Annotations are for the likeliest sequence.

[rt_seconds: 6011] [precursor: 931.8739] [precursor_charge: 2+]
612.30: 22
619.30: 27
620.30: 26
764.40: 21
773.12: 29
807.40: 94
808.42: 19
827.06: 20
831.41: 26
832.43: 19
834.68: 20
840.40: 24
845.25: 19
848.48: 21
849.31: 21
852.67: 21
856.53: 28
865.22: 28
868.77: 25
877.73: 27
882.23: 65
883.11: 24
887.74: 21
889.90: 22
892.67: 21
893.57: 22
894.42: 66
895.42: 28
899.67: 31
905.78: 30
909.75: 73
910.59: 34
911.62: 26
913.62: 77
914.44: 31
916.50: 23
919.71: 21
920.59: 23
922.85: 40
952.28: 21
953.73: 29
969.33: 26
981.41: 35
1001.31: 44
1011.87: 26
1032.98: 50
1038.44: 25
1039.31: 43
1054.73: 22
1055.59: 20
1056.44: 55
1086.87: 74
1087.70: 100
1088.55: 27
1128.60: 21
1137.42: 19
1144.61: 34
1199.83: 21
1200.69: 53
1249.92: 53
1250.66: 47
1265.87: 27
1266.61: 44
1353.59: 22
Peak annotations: y7 (807.40) | y8 (894.42) | y9 (981.41) | y10 (1128.60) | b7 (882.23) | b8 (969.33) | b9 (1056.44) | b12 (1353.59) | b7-NH3 (865.22) | b8-NH3 (952.28) | b9-H2O (1038.44) | parent-H2O++ (922.85) | y7 isotope (808.42) | b7 isotope (883.11) | y8 isotope (895.42)
Interpretation: NNEM(+15.99)DDFSSPSITNEF
Chance of being right: 90%
Elemental formula: C77H111N19O33S | Cleavages seen: 5 of 15 | Taxon: Homo sapiens | Precursor neutral mass: 1861.733 Da

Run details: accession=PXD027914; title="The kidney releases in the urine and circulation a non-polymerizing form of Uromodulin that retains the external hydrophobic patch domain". This sample is of Homo sapiens origin. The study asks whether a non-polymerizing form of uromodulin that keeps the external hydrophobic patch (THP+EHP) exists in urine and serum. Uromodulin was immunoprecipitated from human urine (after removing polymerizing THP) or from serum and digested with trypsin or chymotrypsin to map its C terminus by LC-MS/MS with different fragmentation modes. Proteins were subjected to digestion with chymotrypsin. The technique used to fragment the peptides was CID. Fragment m/z values are accurate only to about 0.5.